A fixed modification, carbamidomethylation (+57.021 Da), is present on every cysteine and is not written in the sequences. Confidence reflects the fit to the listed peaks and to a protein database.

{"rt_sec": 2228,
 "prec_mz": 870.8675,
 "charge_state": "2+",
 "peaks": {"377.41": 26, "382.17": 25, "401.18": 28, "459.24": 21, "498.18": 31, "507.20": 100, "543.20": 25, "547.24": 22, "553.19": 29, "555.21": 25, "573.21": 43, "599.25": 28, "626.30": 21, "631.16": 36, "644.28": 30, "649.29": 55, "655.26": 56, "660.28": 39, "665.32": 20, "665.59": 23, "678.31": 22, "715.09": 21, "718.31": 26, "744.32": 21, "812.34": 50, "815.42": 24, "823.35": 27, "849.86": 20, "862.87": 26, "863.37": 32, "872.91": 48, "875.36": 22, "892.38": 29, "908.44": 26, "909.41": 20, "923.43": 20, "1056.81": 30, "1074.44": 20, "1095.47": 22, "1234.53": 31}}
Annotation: b5-18 (498.18), y5 (507.20), b6-18 (555.21), b6 (573.21), y8 (812.34), b12 (1234.53)
Best candidate: EVDGDGVAWYAANSSEA (confidence 90%)
Mods: none
Calculated mass: 1739.7275 Da
Precursor mass error: -4.0 ppm
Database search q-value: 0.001

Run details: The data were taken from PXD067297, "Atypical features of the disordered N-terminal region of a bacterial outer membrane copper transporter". Organism: Caulobacter vibrioides NA1000. Caulobacter vibrioides strains with mutated or truncated PcoB (outer membrane copper transporter) and PcoA were compared by proteomics of periplasmic/outer membrane fractions. The study asks how the PcoB N-terminal domain affects PcoA and PcoB abundance and stability. The sample: strain: NA1000; medium: PYE. Proteins were digested with trypsin. Recorded on timsTOF Pro.